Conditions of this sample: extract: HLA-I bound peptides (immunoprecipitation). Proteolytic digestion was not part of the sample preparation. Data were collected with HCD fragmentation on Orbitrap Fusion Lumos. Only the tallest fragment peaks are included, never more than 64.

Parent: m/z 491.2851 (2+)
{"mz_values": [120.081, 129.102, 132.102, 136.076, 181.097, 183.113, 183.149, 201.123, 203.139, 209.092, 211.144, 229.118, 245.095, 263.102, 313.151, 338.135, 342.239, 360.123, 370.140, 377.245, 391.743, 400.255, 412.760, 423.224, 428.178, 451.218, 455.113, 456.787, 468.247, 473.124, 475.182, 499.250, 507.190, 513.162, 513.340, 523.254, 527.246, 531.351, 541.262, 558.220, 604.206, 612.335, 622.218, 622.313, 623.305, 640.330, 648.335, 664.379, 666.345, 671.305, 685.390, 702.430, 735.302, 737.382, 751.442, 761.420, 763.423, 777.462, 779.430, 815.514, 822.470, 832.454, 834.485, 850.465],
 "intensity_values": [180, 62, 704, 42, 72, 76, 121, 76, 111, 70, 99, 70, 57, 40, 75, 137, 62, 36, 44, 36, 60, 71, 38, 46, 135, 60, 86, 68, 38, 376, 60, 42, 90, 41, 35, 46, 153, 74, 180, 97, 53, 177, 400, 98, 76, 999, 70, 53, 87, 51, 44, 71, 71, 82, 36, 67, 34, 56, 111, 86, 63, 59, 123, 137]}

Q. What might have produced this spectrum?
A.
#1 [Gln->pyro-Glu]-QPELKSLAL (99%)

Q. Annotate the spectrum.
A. 132.102: y1; 203.139: y2; 531.351: y5; 209.092: b2; 338.135: b3; 451.218: b4; 666.345: b6; 779.430: b7; 850.465: b8; 513.340: y5-H2O; 648.335: b6-H2O; 761.420: b7-H2O; 832.454: b8-H2O; 181.097: a2; 423.224: a4; 822.470: a8; 400.255: int. KSLA

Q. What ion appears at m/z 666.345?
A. Assignment for m/z 666.345: b6, i.e. the first 6 residues (QPELKS), charge 1+.

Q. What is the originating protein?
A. Solute carrier organic anion transporter family member 1B1 (SLCO1B1, Q9Y6L6), residues 564 to 572.

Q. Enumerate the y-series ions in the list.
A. y1, y2 and y5.